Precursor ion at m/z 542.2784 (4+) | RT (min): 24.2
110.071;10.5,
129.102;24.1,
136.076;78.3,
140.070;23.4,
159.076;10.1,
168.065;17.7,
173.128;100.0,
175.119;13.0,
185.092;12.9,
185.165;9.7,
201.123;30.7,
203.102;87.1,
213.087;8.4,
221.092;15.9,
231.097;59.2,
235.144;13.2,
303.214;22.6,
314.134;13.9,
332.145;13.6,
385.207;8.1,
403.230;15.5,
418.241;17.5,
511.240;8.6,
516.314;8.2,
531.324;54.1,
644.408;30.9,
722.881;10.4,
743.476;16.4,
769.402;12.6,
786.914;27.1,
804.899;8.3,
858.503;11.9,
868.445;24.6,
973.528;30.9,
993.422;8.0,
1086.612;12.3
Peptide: TETVYGADDKLDDVILDRK
Certainty: firm
Modifications: none | Monoisotopic mass: 2165.0852 Da | Mass error: -0.3 ppm | Explained intensity: 79% | Cleavages seen: 13 of 18 | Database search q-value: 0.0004
Labelled peaks:
110.071;10.5 (?),
129.102;24.1 (y1-18),
136.076;78.3 (Y immonium),
140.070;23.4 (?),
159.076;10.1 (?),
168.065;17.7 (?),
173.128;100.0 (internal TV-28),
175.119;13.0 (?),
185.092;12.9 (?),
185.165;9.7 (?),
201.123;30.7 (internal TV),
203.102;87.1 (a2),
213.087;8.4 (b2-18),
221.092;15.9 (internal YG),
231.097;59.2 (b2),
235.144;13.2 (?),
303.214;22.6 (y2),
314.134;13.9 (b3-18),
332.145;13.6 (b3),
385.207;8.1 (?),
403.230;15.5 (?),
418.241;17.5 (y3),
511.240;8.6 (?),
516.314;8.2 (?),
531.324;54.1 (y4),
644.408;30.9 (y5),
722.881;10.4 (y12(2+)),
743.476;16.4 (y6),
769.402;12.6 (?),
786.914;27.1 (y14(2+)),
804.899;8.3 (?),
858.503;11.9 (y7),
868.445;24.6 (y15(2+)),
973.528;30.9 (y8),
993.422;8.0 (?),
1086.612;12.3 (y9)

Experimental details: Sample details: material: biological traces on historical clothing; extract: SDS-PAGE single band, trypsin digest. Digestion protease: trypsin. The spectra were recorded on Orbitrap Astral.